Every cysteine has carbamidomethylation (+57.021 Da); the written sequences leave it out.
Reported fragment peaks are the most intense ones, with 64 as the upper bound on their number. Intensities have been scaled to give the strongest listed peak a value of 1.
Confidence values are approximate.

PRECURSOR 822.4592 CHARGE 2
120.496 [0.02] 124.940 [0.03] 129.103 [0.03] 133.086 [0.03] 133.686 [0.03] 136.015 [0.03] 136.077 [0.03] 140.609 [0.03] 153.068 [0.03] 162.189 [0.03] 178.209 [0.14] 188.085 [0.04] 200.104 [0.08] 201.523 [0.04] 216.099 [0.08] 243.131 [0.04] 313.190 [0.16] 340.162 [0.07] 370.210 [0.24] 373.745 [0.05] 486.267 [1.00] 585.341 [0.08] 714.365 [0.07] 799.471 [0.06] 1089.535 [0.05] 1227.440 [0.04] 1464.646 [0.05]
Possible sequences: {"[+43.0058]-GVLGFNTLTLVPNQK": 0.40}
Precursor neutral mass: 1642.904 Da
Fragment matches: y1-18 (129.10), b2 (200.10), int. NT (216.10), b3 (313.19), int. PNQ (340.16), b4 (370.21), y4 (486.27), y5 (585.34), b7-18 (714.37), y7 (799.47)

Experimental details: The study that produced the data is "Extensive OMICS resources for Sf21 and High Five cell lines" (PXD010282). Organisms in this study: Spodoptera frugiperda and Trichoplusia ni. Conditions of this sample: strain: High Five; material: cells; extract: tryptic peptides, high pH reversed-phase prefractionated; method: MaxQuant Andromeda peak list, HCD FTMS. The sample was digested using trypsin. Processing: isotope clusters collapsed and converted to charge 1; other peaks left as measured.